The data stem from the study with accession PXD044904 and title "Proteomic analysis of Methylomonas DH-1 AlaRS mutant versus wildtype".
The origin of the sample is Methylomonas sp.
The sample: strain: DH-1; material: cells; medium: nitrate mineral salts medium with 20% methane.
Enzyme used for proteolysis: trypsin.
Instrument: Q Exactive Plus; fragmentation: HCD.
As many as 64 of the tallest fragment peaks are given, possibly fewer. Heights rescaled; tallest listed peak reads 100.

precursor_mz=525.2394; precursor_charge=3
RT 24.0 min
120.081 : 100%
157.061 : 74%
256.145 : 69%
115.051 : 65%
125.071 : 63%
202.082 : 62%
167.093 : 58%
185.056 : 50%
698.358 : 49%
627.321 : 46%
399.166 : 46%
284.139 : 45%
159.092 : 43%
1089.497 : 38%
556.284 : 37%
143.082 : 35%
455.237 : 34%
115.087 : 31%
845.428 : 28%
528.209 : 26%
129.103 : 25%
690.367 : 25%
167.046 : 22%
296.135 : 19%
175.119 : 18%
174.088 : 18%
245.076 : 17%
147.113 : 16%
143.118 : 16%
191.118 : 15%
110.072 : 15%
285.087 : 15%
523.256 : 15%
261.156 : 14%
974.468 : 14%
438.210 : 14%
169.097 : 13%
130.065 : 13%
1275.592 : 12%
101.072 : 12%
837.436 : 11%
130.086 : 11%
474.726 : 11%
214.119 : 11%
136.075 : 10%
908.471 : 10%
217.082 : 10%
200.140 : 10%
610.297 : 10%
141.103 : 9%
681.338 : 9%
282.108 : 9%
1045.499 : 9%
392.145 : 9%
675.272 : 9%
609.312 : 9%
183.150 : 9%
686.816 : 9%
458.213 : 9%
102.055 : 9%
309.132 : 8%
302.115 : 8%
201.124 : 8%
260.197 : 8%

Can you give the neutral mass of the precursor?
1572.696 Da, the result of (m/z minus 1.00728) times 3.

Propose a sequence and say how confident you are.
SNPWDEFAATH[Carbamidomethyl]NK
ID confidence: fairly confident

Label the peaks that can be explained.
y1 147.113 | y2 261.156 | y3 455.237 | y4 556.284 | y5 627.321 | y6 698.358 | y7 845.428 | y8 974.468 | y9 1089.497 | y11++ 686.816 | y11+++ 458.213 | b2 202.082 | y1-H2O 129.103 | y1-NH3 130.086 | y3-NH3 438.210 | y5-H2O 609.312 | y5-NH3 610.297 | y6-NH3 681.338 | b2-NH3 185.056 | b3-NH3 282.108 | a2 174.088 | int(AA-CO) 115.087 | int(AA) 143.082 | int(DE-CO) 217.082 | int(DE) 245.076 | int(PW-CO) 256.145 | int(PW) 284.139 | int(TH[Carbamidomethyl]) 296.135 | int(WD) 302.115 | int(H[Carbamidomethyl]N) 309.132 | int(DEF) 392.145 | int(PWD) 399.166 | int(PWDE) 528.209 | immonium E 102.055 | immonium H 110.072 | immonium F 120.081 | immonium W 159.092